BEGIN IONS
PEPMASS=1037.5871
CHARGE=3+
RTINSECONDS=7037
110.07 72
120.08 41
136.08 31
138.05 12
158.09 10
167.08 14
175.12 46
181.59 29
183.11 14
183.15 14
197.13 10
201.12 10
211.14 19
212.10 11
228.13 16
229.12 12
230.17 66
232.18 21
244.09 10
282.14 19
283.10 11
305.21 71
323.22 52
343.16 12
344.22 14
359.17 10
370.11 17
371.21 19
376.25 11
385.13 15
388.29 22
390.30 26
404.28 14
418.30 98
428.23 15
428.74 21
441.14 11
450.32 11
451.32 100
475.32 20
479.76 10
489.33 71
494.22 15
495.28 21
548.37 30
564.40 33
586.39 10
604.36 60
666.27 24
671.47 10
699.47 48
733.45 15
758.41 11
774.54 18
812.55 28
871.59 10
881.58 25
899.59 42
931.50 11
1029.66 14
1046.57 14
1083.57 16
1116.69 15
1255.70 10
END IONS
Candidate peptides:
#1 [TMTpro]-LAPLLSPPSPDGDSTLESPTGPLLK[TMTpro] (confidence 0.90)
Precursor mass error: -0.4 ppm
Intensity explained: 42%
Bonds covered: 11 of 24
Organism: Mus musculus
Residues whose order the peaks leave open: P7-E17, P19-G21, P22-L23
Peaks accounted for:
y1+ 451.32
b1+ 418.30
b2+ 489.33
tag ion 305.21
b4+ 699.47
b6+ 899.59
y2+ 564.40
b5+ 812.55
a1+ 390.30
b6-H2O+ 881.58
internal SPP 282.14
y4+ 774.54
internal PDGD 385.13
y8+ 1116.69
internal PPSPD 494.22
y7+ 1029.66
internal SPTG 343.16
b3+ 586.39
a6+ 871.59
a4+ 671.47

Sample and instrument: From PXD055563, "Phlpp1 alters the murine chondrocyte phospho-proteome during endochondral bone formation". Derived from Mus musculus. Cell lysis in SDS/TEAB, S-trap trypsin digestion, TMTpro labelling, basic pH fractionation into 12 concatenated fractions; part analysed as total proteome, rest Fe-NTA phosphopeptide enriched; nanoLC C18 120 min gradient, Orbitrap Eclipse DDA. Sample conditions: material: chondrocytes; extract: total protein (unenriched); fraction: 01. The protein sample was treated with trypsin for digestion.